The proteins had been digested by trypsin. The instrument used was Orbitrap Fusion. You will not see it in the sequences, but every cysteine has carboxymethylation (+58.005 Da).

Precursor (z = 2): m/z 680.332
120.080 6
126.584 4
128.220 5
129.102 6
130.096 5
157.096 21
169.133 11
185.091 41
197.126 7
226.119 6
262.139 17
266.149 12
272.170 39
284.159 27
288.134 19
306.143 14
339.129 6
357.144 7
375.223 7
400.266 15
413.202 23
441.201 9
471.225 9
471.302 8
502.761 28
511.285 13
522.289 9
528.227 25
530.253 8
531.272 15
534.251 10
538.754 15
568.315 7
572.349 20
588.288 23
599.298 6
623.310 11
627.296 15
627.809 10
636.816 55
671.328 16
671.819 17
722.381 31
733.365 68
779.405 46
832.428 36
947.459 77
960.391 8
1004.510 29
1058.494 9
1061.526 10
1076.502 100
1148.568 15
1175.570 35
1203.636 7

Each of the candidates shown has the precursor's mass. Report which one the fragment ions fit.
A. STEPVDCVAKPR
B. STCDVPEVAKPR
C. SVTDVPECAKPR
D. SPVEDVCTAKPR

Answer: D
The counts of b and y ions that match are 5 for A, 5 for B, 6 for C and 18 for D.

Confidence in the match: 0.99
Matched peaks: y9 1076.502 | y8 947.459 | y6 733.365 | y11++ 636.816 | b2 185.091 | y2 272.170 | y7 832.428 | y10 1175.570 | b3 284.159 | b5 528.227 | y10++ 588.288 | b4 413.202 | a2 157.096 | y5 572.349 | precursor-NH3++ 671.819 | precursor-H2O++ 671.328 | y9++ 538.754 | y3 400.266 | b6 627.296 | b3-H2O 266.149 | PV-CO internal 169.133 | y11-H2O++ 627.809 | y9-H2O 1058.494 | y4 471.302 | b9 960.391 | PV internal 197.126 | a6 599.298